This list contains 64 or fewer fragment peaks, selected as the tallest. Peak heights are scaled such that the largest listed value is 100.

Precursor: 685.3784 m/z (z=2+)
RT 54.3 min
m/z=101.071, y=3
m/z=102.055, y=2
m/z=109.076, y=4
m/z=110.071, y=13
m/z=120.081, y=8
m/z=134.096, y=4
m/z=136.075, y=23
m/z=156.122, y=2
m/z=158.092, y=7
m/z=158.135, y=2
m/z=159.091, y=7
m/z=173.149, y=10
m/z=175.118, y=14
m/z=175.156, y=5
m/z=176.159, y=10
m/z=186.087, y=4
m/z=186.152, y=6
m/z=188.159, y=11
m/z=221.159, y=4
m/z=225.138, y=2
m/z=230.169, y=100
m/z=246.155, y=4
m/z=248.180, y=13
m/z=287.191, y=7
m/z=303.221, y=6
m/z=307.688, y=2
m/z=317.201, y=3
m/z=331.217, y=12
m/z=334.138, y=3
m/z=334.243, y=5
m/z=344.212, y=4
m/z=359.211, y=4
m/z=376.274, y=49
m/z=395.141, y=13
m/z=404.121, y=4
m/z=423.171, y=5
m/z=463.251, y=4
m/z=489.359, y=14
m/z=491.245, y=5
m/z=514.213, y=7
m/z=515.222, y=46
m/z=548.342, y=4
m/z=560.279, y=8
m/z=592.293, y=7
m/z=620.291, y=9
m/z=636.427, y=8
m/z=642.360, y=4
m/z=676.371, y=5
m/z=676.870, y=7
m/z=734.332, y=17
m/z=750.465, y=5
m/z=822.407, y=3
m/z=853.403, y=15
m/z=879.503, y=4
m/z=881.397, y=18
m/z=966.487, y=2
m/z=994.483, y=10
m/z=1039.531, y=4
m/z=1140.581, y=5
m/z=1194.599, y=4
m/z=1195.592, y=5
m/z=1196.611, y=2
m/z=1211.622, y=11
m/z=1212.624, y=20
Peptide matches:
  [+229.1629]-TC[+57.0215]ENFIK[+229.1629]	0.99
Modified residues: a TMT 6/10/11-plex tag on the N-terminus, carbamidomethylation on C2 and a TMT 6/10/11-plex tag on K7
Calculated monoisotopic mass: 1368.7477 Da
Precursor mass error: -4.0 ppm
Explained intensity: 50%
Bond coverage: 6 of 6
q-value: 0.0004
Source protein: RING-type E3 ubiquitin-protein ligase PPIL2 (Ppil2, Q9D787)
Location: 303-309
Observed mass: 1368.742 Da
Peak labels:
230.169,intact tag
376.274,y1
881.397,b5
734.332,b4
853.403,a5
489.359,y2
331.217,b1
994.483,b6
620.291,b3
120.081,Imm-F
636.427,y3
592.293,a3
676.870,p-NH3++
303.221,a1
750.465,y4
491.245,b2
676.371,p-H2O++
879.503,y5
1039.531,y6
463.251,a2
404.121,internal C[+57.0215]EN
966.487,a6
102.055,Imm-E

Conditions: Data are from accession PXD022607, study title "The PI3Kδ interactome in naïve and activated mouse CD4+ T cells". The sample analysed here came from Mus musculus. Digestion protease: trypsin. Spectra were acquired by HCD fragmentation; the instrument was Q Exactive Plus.